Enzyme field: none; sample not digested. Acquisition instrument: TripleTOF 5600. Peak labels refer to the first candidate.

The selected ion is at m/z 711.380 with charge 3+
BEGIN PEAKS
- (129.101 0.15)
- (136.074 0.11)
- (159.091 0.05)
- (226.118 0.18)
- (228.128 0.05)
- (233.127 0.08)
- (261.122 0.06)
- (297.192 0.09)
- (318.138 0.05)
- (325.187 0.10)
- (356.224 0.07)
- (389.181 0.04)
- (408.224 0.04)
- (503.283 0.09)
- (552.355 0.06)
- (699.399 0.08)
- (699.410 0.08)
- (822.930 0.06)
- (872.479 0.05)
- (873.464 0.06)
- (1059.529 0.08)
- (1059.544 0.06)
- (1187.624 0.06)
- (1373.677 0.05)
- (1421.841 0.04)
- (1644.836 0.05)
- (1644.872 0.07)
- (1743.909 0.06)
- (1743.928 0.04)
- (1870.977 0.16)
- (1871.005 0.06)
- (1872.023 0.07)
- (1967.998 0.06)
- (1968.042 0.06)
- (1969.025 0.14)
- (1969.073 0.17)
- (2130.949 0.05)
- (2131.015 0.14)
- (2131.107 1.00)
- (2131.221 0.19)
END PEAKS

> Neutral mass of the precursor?
By the relation M = (m/z − 1.00728) × 3, M is 2131.118 Da.

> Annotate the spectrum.
int PGA (226.118), y20 (1969.025), immonium Y (136.074), int PGAV (325.187), y5 (503.283), y11 (1059.529), a2 (233.127), y7 (699.399), int VKAG (356.224), y19 (1872.023), y16 (1644.872), int PVKAGV (552.355), b20-NH3 (1968.042), b2 (261.122), y12 (1187.624), y16^2 (822.930), y9 (873.464), y17^2 (872.479), immonium W (159.091), y13 (1373.677), b3 (318.138), b4 (389.181), y17 (1743.928)

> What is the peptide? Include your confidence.
* YPGAVTVAWKADSSPVKAGVE, probability 0.99

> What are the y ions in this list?
y5, y7, y9, y11, y12, y13, y16, y17, y19 and y20.

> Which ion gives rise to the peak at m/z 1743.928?
The peak at m/z 1743.928 belongs to y17, i.e. the last 17 residues (VTVAWKADSSPVKAGVE), charge 1+.